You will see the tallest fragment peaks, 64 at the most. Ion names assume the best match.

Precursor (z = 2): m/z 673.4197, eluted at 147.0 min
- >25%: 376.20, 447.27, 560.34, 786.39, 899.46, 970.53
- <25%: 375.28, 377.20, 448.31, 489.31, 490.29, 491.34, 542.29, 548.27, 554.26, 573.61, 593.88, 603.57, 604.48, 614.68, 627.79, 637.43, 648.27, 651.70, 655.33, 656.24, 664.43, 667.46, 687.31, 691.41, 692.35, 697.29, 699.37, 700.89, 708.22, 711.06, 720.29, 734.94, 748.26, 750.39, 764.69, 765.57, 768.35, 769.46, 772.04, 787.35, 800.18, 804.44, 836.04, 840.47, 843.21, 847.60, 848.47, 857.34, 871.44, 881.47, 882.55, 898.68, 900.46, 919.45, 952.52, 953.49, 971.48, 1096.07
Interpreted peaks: y1 at 376.20, y1 iso1 at 377.20, y2 at 447.27, y2 iso1 at 448.31, y3 at 560.34, b6-H2O at 637.43, b6 at 655.33, b6 iso1 at 656.24, precursor-H2O++ at 664.43, y4 at 691.41, y4 iso1 at 692.35, b7-H2O at 768.35, b7-H2O iso1 at 769.46, b7 at 786.39, y5 at 804.44, a8 at 871.44, b8-H2O at 881.47, b8-H2O iso1 at 882.55, b8 at 899.46, b8 iso1 at 900.46, y6 at 919.45, b9-H2O at 952.52, b9-H2O iso1 at 953.49, b9 at 970.53, b9 iso1 at 971.48
Hits: {"VTLLDLMIAK(tmt)": "very high"}
Elemental formula: C59[13C]4H113N12[15N]O16S
Mass error: -0.4 ppm
Bonds covered: 6 of 9
Protein: Ataxin-10 (ATXN10, Q9UBB4)
Neutral mass: 1344.825 Da

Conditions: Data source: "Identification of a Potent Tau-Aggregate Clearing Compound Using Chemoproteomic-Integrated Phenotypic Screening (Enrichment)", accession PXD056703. Taxonomy: Homo sapiens. Conditions of this sample: strain: SH-SY5Y; material: cell lysate; extract: streptavidin enrichment of probe-labelled proteins. Proteins were cut into peptides with trypsin. Tandem mass spectra were obtained on Orbitrap Fusion Lumos by means of CID fragmentation. Expect fragment mass errors of up to 0.5 m/z.